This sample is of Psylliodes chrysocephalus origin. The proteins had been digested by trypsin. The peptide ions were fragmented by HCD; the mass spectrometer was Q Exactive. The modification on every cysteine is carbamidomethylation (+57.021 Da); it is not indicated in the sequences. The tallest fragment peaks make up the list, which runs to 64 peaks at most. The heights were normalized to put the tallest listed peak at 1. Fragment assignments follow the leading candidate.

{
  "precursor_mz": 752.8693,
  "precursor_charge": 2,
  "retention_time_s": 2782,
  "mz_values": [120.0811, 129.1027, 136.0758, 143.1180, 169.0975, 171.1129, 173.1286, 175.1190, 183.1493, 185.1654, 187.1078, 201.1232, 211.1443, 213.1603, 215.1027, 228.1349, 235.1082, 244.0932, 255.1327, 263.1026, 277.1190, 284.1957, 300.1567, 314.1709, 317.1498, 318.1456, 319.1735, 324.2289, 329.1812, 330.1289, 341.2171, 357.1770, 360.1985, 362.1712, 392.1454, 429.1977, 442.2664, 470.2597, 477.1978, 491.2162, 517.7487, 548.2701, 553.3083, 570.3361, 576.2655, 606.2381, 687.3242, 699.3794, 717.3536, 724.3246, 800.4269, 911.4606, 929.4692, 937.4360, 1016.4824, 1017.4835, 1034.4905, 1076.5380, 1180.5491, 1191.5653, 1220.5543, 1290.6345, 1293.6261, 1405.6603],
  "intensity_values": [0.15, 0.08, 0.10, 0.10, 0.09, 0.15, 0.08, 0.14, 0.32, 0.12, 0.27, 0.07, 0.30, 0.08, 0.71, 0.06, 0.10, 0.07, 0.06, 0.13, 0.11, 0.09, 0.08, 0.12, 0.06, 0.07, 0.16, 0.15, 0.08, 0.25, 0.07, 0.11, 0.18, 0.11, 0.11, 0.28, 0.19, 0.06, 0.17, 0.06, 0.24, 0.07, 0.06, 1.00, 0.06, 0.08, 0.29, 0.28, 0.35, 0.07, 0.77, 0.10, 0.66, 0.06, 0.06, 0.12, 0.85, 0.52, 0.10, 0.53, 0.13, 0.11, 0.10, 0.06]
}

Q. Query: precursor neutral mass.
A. A neutral mass of 1503.724 Da follows from (m/z − 1.00728) × 2.

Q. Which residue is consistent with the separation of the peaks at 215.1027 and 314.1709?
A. For a gap of 99.0682, the match is valine (V), with residue mass 99.0684.

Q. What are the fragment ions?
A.
175.1190: y1
360.1985: y3
570.3361: y5
699.3794: y6
800.4269: y7
929.4692: y8
1076.5380: y9
1191.5653: y10
1290.6345: y11
1405.6603: y12
215.1027: b2
314.1709: b3
429.1977: b4
576.2655: b5
553.3083: y5-NH3
911.4606: y8-H2O
187.1078: a2
548.2701: a5
143.1180: int(LG-CO)
171.1129: int(LG)
183.1493: int(PL-CO)
211.1443: int(PL)
235.1082: int(DF-CO)
263.1026: int(DF)
277.1190: int(FE)
330.1289: int(DVD)
362.1712: int(VDF)
392.1454: int(DFE)
477.1978: int(DVDF)
491.2162: int(VDFE)
120.0811: F immonium

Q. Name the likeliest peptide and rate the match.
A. VDVDFETEPLGQR (prob. 99%)

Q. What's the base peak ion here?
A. The ion y5 gives the peak at m/z 570.3361; it corresponds to the last 5 residues (PLGQR), charge 1+.

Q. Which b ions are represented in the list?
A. b2, b3, b4 and b5.

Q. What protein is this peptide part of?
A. Cytoplasmic aconitate hydratase (PSYICH_LOCUS13773, A0A9P0DBD9), residues 571 to 583.